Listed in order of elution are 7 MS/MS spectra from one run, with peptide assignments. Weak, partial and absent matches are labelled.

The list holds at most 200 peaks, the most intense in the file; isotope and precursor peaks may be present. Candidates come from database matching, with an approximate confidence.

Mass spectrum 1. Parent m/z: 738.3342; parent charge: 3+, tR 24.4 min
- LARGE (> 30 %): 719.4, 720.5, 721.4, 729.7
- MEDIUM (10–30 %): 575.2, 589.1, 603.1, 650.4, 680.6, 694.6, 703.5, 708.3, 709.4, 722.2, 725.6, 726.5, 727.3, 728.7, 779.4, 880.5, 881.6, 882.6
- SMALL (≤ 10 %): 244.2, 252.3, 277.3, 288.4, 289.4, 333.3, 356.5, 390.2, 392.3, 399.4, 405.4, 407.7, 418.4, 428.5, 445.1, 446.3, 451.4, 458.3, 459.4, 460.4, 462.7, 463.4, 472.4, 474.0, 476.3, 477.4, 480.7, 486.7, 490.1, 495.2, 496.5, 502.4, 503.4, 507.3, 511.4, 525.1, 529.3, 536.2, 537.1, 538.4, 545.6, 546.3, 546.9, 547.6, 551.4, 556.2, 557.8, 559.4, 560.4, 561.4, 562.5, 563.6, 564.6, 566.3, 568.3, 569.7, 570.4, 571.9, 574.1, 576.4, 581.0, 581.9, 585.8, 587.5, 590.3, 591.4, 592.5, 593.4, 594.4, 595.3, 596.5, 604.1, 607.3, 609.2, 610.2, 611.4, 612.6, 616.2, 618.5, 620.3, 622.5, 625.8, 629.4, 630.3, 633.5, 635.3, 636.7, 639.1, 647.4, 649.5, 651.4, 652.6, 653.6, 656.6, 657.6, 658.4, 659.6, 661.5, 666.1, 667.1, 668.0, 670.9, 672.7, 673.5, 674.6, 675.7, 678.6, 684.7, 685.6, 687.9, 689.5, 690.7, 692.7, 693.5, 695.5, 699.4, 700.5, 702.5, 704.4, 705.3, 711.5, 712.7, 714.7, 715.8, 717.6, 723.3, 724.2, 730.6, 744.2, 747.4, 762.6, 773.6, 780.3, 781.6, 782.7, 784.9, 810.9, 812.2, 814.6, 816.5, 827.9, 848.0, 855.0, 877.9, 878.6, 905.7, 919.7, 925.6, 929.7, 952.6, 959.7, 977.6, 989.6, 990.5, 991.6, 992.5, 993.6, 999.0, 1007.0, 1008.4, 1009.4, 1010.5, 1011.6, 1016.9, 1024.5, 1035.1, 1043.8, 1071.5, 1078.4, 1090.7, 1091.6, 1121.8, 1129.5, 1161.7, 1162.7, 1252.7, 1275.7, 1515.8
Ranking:
#1 RSSEDKQEMLQTEGSQC[+57.0215]AK picked at isotope +1, 55%
Annotation: 244.2 is b2 | 546.3 is b9 2+ | 575.2 is b5 | 603.1 is b10 2+ | 650.4 is y6 | 651.4 is y6 M+1 | 703.5 is b6 | 708.3 is b12-H2O 2+ | 717.6 is b12 2+ | 779.4 is y7 | 780.3 is y7 M+1 | 880.5 is y8 | 881.6 is y8 M+1 | 1008.4 is y9 | 1009.4 is y9 M+1 | 1091.6 is b9

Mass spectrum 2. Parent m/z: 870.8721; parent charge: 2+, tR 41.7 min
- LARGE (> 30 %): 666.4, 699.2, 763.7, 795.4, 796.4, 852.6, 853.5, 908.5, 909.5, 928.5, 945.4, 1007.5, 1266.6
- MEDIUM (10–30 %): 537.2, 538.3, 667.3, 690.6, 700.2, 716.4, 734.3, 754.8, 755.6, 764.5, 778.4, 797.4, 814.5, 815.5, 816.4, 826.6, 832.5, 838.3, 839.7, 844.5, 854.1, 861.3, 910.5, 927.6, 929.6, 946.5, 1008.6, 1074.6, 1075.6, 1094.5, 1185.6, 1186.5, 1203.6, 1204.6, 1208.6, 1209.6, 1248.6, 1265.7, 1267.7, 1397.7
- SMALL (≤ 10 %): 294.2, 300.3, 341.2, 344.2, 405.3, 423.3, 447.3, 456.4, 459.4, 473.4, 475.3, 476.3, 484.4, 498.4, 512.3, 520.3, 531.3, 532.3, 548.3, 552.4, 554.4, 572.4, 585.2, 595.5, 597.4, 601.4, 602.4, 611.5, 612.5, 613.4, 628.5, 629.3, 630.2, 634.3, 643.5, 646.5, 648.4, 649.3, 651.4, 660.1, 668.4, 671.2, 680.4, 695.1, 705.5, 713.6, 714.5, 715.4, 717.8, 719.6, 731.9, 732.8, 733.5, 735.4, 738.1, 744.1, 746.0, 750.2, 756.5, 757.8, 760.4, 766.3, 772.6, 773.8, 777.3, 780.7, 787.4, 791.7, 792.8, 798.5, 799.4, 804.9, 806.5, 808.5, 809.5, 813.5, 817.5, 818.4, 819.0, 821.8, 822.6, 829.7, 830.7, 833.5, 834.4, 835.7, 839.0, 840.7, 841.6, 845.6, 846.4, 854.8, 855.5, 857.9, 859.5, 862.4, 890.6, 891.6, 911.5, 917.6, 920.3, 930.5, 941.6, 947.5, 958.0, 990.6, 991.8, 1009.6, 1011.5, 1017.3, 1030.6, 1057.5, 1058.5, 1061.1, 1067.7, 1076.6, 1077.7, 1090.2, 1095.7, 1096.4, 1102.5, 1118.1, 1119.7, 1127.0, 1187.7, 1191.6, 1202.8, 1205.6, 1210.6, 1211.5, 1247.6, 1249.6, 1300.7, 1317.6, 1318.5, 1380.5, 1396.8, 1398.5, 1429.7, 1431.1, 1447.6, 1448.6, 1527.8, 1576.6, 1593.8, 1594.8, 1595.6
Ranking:
#1 DVEMGN[+0.9840]SVIEENEM[+15.9949]K, 70%
#2 DVEMGNSVIEENEM[+15.9949]K picked at isotope +1, 25%
Taxon: Mus musculus
Annotation for the leading candidate: 294.2 is y2 | 344.2 is b3 | 423.3 is y3 | 447.3 is a4 | 475.3 is b4 | 520.3 is y4-NH3 | 532.3 is b5 | 537.2 is y4 | 538.3 is y4 M+1 | 630.2 is b6-NH3 | 648.4 is y5-H2O | 666.4 is y5 | 667.3 is y5 M+1 | 699.2 is y12 2+ | 716.4 is b7-H2O | 734.3 is b7 | 735.4 is b7 M+1 | 763.7 is y13 2+ | 777.3 is y6-H2O | 778.4 is y6-NH3 | 795.4 is y6 | 796.4 is y6 M+1 | 815.5 is b8-H2O | 908.5 is y7 | 909.5 is y7 M+1 | 928.5 is b9-H2O | 929.6 is b9-H2O M+1 | 1007.5 is y8 | 1008.6 is y8 M+1 | 1057.5 is b10-H2O | 1075.6 is b10 | 1094.5 is y9 | 1095.7 is y9 M+1 | 1186.5 is b11-H2O | 1187.7 is b11-H2O M+1 | 1209.6 is y10 | 1210.6 is y10 M+1 | 1248.6 is y11-H2O | 1266.6 is y11 | 1267.7 is y11 M+1 | 1300.7 is b12-H2O | 1318.5 is b12 | 1397.7 is y12 | 1398.5 is y12 M+1 | 1429.7 is b13-H2O | 1447.6 is b13 | 1448.6 is b13 M+1

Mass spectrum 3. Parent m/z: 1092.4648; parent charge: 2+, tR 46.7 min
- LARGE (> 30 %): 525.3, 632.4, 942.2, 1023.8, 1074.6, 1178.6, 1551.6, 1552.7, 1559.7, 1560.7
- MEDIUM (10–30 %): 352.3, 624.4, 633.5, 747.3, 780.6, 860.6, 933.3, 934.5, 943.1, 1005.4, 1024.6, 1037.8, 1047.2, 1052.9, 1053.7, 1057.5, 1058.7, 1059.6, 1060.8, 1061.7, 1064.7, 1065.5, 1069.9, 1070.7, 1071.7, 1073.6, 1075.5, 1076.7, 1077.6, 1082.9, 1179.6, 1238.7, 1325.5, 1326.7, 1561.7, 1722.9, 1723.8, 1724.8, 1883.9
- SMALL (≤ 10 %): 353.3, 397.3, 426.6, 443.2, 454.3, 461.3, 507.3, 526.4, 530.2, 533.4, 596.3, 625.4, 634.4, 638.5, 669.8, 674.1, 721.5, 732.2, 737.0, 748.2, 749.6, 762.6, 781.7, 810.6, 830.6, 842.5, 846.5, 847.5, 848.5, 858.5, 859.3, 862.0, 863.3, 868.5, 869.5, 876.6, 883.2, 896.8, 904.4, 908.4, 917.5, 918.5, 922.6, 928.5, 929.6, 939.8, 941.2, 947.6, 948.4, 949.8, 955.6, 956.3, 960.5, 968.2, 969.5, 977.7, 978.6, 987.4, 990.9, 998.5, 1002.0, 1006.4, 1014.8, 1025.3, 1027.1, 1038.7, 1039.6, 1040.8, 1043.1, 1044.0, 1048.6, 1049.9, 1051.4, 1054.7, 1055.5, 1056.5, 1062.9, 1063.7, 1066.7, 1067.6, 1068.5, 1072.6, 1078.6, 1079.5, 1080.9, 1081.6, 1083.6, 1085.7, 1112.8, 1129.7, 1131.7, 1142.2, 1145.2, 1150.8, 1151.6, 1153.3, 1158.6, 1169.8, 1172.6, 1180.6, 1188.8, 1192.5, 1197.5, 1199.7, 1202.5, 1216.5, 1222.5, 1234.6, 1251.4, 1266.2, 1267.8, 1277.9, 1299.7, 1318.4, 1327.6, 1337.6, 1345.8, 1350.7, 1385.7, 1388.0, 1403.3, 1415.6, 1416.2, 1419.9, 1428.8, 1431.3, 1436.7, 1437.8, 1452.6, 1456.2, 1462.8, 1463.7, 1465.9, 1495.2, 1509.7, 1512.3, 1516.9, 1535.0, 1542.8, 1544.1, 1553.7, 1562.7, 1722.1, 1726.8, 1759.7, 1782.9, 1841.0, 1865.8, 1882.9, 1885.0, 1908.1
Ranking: no confident match

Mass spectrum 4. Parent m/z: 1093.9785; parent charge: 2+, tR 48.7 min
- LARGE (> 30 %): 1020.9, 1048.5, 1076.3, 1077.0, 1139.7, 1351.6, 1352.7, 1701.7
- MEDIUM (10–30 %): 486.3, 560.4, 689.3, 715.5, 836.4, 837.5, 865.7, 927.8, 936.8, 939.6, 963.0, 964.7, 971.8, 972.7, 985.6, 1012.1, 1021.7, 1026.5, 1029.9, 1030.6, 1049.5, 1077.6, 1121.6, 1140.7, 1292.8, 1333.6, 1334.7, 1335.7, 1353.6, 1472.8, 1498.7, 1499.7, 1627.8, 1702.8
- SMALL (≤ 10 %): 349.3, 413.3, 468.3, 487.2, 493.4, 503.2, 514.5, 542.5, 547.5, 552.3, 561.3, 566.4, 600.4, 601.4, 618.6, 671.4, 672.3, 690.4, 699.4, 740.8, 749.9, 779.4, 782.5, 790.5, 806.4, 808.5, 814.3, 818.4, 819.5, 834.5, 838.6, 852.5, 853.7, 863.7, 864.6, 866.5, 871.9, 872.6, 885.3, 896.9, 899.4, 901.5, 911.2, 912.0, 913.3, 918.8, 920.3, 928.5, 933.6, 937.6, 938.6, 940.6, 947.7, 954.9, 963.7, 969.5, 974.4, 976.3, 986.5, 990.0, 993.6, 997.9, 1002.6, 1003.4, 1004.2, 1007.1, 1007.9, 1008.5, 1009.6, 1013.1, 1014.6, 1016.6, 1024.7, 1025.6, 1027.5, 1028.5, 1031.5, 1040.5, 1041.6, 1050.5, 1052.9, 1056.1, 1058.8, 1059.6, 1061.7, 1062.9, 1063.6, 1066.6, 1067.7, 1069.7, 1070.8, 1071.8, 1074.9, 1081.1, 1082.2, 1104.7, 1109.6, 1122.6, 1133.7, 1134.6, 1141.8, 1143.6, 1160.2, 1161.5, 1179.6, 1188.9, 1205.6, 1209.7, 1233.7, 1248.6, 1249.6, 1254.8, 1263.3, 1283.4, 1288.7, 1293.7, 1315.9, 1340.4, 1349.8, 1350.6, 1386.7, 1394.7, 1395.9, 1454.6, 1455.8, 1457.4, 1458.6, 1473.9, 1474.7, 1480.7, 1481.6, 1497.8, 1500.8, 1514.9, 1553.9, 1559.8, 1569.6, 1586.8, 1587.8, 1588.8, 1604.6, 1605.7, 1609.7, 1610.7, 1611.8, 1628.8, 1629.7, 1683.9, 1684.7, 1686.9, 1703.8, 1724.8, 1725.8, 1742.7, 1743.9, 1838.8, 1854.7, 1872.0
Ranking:
#1 FPAEDEFPDLSSHNN[+0.9840]HMAK, 95%
PTMs: deamidation on N15
Monoisotopic mass: 2185.9375 Da
Precursor mass error: +2.3 ppm
Backbone bonds with an ion: 14 of 18
Taxon: Mus musculus
Annotation: 349.3 is y3 | 468.3 is y4-H2O | 486.3 is y4 | 487.2 is y4 M+1 | 560.4 is b5 | 561.3 is b5 M+1 | 601.4 is y5 | 689.3 is b6 | 690.4 is b6 M+1 | 715.5 is y6 | 818.4 is b7-H2O | 819.5 is b7-H2O M+1 | 836.4 is b7 | 837.5 is b7 M+1 | 852.5 is y7 | 936.8 is y16 2+ | 939.6 is y8 | 940.6 is y8 M+1 | 963.0 is y17-H2O 2+ | 985.6 is b17 2+ | 1020.9 is y18 2+ or b18 2+ | 1026.5 is y9 | 1027.5 is y9 M+1 | 1048.5 is b9 | 1049.5 is b9 M+1 | 1121.6 is y10-H2O | 1139.7 is y10 | 1140.7 is y10 M+1 | 1143.6 is b10-H2O | 1161.5 is b10 | 1248.6 is b11 | 1333.6 is y12-H2O | 1334.7 is y12-NH3 | 1351.6 is y12 | 1352.7 is y12 M+1 | 1454.6 is b13-H2O | 1455.8 is b13-H2O M+1 | 1472.8 is b13 | 1473.9 is b13 M+1 | 1480.7 is y13-H2O | 1498.7 is y13 | 1499.7 is y13 M+1 | 1586.8 is b14 | 1587.8 is b14 M+1 | 1609.7 is y14-H2O | 1610.7 is y14-NH3 | 1611.8 is y14-NH3 M+1 | 1627.8 is y14 | 1628.8 is y14 M+1 | 1701.7 is b15 | 1702.8 is b15 M+1 | 1724.8 is y15-H2O | 1742.7 is y15 | 1838.8 is b16

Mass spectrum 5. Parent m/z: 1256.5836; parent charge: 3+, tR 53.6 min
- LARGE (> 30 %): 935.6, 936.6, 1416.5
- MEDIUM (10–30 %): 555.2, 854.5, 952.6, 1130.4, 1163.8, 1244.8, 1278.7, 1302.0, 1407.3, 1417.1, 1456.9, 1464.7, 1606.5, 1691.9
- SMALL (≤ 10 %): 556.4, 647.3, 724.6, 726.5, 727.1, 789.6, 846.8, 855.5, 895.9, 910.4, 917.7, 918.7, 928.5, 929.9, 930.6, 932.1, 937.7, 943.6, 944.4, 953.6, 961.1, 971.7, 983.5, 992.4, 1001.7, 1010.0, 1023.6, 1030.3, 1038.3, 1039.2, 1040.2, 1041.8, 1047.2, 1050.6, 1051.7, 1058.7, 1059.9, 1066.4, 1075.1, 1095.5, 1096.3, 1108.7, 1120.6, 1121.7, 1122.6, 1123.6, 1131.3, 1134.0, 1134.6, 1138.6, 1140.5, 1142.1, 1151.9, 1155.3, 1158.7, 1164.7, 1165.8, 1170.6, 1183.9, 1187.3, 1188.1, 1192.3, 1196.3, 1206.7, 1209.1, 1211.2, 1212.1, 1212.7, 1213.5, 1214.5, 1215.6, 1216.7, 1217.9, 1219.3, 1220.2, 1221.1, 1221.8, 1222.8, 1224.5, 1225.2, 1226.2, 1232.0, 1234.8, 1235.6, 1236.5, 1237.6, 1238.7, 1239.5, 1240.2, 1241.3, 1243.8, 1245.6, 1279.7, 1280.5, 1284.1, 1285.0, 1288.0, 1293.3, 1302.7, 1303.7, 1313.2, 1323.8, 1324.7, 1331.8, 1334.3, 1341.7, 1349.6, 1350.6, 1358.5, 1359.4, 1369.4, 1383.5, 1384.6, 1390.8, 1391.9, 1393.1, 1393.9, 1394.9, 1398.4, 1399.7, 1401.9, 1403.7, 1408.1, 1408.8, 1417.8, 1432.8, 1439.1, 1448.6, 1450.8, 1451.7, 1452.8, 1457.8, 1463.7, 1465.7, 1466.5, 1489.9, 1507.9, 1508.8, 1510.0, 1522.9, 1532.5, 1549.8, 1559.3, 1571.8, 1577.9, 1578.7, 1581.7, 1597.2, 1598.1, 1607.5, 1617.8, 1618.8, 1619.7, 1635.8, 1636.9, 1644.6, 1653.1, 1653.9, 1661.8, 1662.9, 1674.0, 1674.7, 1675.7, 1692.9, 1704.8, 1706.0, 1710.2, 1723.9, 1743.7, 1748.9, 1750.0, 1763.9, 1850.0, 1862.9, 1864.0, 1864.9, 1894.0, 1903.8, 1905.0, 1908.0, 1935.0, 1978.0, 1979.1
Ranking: no peptide assigned

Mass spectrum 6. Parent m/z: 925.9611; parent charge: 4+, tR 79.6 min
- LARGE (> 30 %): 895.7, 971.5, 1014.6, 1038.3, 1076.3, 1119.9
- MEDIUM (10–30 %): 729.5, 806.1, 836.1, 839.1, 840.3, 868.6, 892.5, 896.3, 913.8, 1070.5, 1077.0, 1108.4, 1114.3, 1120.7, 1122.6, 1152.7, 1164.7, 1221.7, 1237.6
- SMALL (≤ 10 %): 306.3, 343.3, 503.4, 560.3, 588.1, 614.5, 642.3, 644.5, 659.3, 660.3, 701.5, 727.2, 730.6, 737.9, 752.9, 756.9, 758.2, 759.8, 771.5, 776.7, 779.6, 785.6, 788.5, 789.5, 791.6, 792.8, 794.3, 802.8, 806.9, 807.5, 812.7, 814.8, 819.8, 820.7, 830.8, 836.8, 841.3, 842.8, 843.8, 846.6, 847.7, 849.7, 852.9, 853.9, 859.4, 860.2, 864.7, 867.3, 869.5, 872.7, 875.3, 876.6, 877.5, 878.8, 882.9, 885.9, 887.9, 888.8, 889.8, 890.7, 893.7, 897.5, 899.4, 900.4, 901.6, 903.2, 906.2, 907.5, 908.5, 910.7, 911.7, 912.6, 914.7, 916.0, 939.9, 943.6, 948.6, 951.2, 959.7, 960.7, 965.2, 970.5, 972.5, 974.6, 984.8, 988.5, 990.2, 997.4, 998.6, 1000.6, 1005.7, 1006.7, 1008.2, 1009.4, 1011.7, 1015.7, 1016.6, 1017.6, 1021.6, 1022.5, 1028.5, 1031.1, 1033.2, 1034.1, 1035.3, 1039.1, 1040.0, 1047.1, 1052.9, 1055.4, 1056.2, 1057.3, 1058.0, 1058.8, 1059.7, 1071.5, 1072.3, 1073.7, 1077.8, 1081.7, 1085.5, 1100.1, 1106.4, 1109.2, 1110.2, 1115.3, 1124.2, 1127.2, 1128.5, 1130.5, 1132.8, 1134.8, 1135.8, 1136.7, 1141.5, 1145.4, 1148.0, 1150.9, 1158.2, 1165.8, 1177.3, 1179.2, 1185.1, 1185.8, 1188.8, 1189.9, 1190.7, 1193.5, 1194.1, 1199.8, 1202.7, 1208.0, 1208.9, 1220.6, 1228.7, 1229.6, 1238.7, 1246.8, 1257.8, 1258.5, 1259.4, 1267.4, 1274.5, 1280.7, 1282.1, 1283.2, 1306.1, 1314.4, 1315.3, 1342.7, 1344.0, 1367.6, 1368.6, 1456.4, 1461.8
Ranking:
#1 DNLMNAENLGIVFGPTLMRPPEDSTLTTLHDMR picked at isotope +2, 45%
Annotation: 659.3 is b6 | 660.3 is b6 M+1 | 756.9 is y20 3+ | 806.1 is y21 3+ | 839.1 is y22 3+ | 895.7 is y24 3+ | 971.5 is y26 3+ | 1014.6 is y27 3+ | 1038.3 is y28 3+ | 1076.3 is y29 3+ | 1119.9 is y30 3+ | 1208.0 is y21 2+

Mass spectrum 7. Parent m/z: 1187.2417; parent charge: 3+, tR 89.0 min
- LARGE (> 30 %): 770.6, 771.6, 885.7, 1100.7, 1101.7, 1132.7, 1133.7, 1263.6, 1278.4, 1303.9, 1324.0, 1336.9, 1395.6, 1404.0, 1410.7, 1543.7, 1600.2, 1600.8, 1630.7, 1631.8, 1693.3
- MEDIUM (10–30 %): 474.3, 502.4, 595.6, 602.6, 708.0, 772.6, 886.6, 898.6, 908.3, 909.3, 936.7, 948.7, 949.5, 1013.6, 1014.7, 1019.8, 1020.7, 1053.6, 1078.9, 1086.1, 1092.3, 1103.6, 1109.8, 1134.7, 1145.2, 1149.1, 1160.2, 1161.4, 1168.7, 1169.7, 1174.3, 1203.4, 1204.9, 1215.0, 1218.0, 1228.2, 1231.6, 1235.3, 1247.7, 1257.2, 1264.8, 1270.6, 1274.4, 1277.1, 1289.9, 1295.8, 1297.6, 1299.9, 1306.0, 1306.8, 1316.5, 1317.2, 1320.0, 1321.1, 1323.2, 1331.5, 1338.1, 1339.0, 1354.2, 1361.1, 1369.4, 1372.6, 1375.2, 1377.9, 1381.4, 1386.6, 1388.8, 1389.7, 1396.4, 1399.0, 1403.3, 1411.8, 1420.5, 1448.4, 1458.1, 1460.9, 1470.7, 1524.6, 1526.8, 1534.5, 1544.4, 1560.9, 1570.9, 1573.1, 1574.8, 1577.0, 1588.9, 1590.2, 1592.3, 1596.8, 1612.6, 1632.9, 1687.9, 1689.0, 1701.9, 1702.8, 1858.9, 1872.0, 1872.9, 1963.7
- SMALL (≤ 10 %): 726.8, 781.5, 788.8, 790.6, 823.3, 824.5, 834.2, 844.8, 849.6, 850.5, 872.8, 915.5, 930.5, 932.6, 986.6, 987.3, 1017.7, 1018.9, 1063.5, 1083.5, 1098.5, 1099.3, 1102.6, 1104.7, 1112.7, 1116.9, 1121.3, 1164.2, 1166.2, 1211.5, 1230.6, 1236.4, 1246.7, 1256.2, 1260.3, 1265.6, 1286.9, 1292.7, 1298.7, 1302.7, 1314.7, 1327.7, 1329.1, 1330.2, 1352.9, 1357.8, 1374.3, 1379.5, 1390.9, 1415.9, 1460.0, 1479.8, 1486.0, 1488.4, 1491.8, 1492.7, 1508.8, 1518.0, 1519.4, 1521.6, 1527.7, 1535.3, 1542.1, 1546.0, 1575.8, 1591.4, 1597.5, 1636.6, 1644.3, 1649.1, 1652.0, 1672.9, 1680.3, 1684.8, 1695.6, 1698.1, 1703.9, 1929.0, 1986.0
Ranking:
#1 FDKEEEAVAIAN[+0.9840]AAEVGLAGYFYSQDPAQIWR, 50%
Annotation: 474.3 is y3 | 502.4 is b4-H2O | 602.6 is b11 2+ or y4 | 770.6 is y6 | 771.6 is y6 M+1 | 885.7 is y7 | 886.6 is y7 M+1 | 936.7 is y16 2+ | 1013.6 is y8 | 1014.7 is y8 M+1 | 1086.1 is y19 2+ | 1100.7 is y9 | 1101.7 is y9 M+1 | 1132.7 is b10 | 1133.7 is b10 M+1 | 1215.0 is y22 2+ | 1246.7 is y10-NH3 | 1263.6 is y10 | 1264.8 is y10 M+1 | 1274.4 is b24 2+ | 1306.8 is y24 2+ | 1389.7 is b13 | 1390.9 is b13 M+1 | 1395.6 is b26 2+ | 1410.7 is y11 | 1411.8 is y11 M+1 | 1460.9 is b14 | 1479.8 is b28 2+ | 1543.7 is b29 2+ | 1600.2 is b30 2+ | 1630.7 is y13 | 1631.8 is y13 M+1 | 1693.3 is b31 2+ | 1701.9 is y14 | 1702.8 is y14 M+1 | 1858.9 is b18 | 1872.0 is y16 | 1872.9 is y16 M+1

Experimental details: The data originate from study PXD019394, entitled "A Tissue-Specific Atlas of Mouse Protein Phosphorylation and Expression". The sample analysed here came from Mus musculus. Conditions of this sample: run type: fraction series; material: brain; extract: whole proteome, in-gel tryptic digest; fraction: 8. Cleavage enzyme: trypsin. Measured on LTQ Orbitrap (CID). Fragment m/z values are accurate only to about 0.5.